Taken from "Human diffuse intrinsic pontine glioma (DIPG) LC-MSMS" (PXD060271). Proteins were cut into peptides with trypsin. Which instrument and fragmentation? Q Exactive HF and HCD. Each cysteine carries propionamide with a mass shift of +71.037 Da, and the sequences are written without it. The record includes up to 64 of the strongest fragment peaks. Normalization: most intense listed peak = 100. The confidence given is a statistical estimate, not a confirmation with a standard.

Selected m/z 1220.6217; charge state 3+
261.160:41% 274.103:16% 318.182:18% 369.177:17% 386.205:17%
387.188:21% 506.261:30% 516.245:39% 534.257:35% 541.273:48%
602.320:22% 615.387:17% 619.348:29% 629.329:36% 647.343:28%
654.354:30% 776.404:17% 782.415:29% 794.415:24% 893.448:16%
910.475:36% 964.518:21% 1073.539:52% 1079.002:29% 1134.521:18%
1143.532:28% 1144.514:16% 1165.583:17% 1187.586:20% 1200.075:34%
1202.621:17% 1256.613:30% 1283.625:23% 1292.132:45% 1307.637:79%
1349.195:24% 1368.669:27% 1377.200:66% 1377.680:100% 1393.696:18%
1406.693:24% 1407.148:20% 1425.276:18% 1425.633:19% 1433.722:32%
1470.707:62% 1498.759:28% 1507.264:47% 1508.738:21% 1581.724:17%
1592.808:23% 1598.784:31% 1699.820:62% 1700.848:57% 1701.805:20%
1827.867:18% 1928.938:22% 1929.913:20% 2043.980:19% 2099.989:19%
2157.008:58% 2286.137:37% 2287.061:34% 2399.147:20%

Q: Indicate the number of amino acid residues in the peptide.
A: Number of residues: 32.

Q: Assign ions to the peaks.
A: 1307.637: y(10) | 1377.200: y(24)++ | 1699.820: y(13) | 1470.707: y(11) | 2157.008: y(18) | 1073.539: y(8) | 541.273: y(4) | 1507.264: y(26)++ | 1292.132: y(22)++ | 261.160: b(2) | 516.245: b(5)-H2O | 629.329: b(6)-H2O | 910.475: y(7) | 534.257: b(5) | 1200.075: y(20)++ | 1433.722: y(25)++ | 1598.784: y(12) | 654.354: y(5) | 506.261: a(5) | 1256.613: y(21)++ | 619.348: a(6) | 1079.002: y(18)++ | 782.415: y(6) | 1498.759: y(26)-NH3++ | 647.343: b(6) | 1143.532: y(19)++ | 1368.669: y(24)-NH3++ | 794.415: b(7) | 1283.625: y(22)-NH3++ | 1928.938: y(15) | 387.188: y(3)-NH3 | 964.518: b(9) | 2399.147: y(20) | 2099.989: y(17) | 1134.521: y(19)-H2O++ | 318.182: int GIF | 1827.867: y(14) | 1581.724: y(12)-NH3 | 776.404: b(7)-H2O | 386.205: y(3)-H2O | 274.103: int SEG | 893.448: y(7)-NH3

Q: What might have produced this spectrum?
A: IFSEGIFLGIALLEGGNTQTQYSFYQQLHEQK (prob. 0.99)

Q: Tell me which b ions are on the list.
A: b2, b5, b6, b7 and b9.

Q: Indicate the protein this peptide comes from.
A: Inositol 1,4,5-trisphosphate-gated calcium channel ITPR2 (ITPR2, Q14571), residues 1770 to 1801.

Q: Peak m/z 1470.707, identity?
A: At m/z 1470.707: y(11), corresponding to the last 11 residues (YSFYQQLHEQK), charge 1+.

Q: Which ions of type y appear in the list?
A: y4, y5, y6, y7, y8, y10, y11, y12, y13, y14, y15, y17, y18, y19, y20, y21, y22, y24, y25 and y26.